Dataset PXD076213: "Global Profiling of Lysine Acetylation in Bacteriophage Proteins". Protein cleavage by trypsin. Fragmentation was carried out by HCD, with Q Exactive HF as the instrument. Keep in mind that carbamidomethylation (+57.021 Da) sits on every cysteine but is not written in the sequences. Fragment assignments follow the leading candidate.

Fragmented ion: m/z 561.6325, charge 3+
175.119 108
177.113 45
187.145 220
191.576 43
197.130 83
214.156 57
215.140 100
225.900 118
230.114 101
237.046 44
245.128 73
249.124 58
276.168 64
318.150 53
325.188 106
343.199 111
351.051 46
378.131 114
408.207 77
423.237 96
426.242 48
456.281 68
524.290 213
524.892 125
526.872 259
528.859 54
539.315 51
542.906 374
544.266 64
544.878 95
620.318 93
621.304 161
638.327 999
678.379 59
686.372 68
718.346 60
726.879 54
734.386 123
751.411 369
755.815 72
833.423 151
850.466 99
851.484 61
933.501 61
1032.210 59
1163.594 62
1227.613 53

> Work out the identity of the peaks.
175.119 y1 | 276.168 y2 | 423.237 y3 | 524.290 y4 | 638.327 y5 | 751.411 y6 | 1227.613 y10 | 215.140 b2 | 343.199 b3 | 456.281 b4 | 686.372 b6 | 620.318 y5-H2O | 621.304 y5-NH3 | 734.386 y6-NH3 | 197.130 b2-H2O | 325.188 b3-H2O | 539.315 b5-H2O | 187.145 a2 | 230.114 int(TQ) | 249.124 int(TF) | 378.131 int(TEM(+15.99))

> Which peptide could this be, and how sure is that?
{"ITQLTEM(+15.99)VLNTFTR": "secure, 99%"}